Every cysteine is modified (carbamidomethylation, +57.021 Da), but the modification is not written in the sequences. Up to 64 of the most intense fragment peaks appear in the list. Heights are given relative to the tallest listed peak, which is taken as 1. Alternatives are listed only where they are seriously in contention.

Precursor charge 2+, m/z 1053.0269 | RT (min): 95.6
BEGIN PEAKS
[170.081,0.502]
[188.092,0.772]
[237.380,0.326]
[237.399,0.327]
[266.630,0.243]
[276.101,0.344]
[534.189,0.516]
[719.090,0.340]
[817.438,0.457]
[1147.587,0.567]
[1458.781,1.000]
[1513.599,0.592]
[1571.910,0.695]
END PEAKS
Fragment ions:
- 817.438: y9
- 1458.781: y15
- 276.101: b2 +M[Oxidation]Q
- 534.189: b4 +EE
Ranked matches:
  M[Oxidation]QEEIAQLEVTGESGAGLVK	60%

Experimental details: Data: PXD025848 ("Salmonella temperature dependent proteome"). Sample from Salmonella enterica subsp. enterica serovar Typhimurium str. 14028S. Experimental condition: strain: 14028s (NCTC 12023); genotype: wild type; material: whole cell lysate; treatment: growth temperature 20 °C; medium: LB medium. Cleaved with trypsin. Instrument | Q Exactive.